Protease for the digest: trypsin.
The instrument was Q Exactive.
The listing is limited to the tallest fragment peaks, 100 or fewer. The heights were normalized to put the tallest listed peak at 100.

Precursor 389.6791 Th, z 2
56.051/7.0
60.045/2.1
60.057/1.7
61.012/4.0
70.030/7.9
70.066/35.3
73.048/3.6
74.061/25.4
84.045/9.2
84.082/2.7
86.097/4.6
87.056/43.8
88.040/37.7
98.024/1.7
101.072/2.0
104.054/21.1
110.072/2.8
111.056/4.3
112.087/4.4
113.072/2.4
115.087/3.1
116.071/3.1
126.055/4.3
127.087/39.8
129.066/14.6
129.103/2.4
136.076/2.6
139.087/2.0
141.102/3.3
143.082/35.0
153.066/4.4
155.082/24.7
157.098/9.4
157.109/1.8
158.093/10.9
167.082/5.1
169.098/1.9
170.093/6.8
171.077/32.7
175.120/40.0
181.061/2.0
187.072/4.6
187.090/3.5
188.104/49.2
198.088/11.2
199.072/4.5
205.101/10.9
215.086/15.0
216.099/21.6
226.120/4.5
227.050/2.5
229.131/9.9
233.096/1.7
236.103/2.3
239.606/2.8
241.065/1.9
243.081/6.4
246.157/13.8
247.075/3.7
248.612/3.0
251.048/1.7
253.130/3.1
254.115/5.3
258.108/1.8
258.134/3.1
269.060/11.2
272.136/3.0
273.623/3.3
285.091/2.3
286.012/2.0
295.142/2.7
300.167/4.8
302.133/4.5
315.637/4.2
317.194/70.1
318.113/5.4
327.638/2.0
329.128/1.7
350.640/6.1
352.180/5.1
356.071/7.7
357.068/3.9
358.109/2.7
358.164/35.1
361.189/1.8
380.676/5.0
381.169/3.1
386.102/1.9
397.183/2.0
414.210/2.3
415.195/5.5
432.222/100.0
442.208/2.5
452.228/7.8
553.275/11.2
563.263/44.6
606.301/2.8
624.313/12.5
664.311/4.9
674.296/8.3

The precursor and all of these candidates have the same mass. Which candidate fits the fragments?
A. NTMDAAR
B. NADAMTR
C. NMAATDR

It is A, NTMDAAR.

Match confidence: very strong, 99%
Fragment ions:
mz,ion
74.061,imm. T
87.056,a1
88.040,imm. D
104.054,imm. M
112.087,imm. R-NH3
115.087,int(AA-CO)
143.082,int(AA)
157.109,y1-H2O
158.093,y1-NH3
175.120,y1
187.072,int(DA)
188.104,a2
198.088,b2-H2O
199.072,b2-NH3
205.101,int(TM-CO)
215.086,int(TM-H2O)
216.099,b2
229.131,y2-NH3
233.096,int(TM)
246.157,y2
247.075,int(MD)
258.108,int(DAA)
273.623,y5-NH3++
300.167,y3-NH3
317.194,y3
318.113,int(MDA)
329.128,b3-H2O
380.676,precursor-H2O++
381.169,precursor-NH3++
414.210,y4-H2O
415.195,y4-NH3
432.222,y4
563.263,y5
664.311,y6
Probable co-eluting peptide: GPATYNR (2+), giving b2 155.082, b3 226.120, y3 452.228, y4 553.275, y5 624.313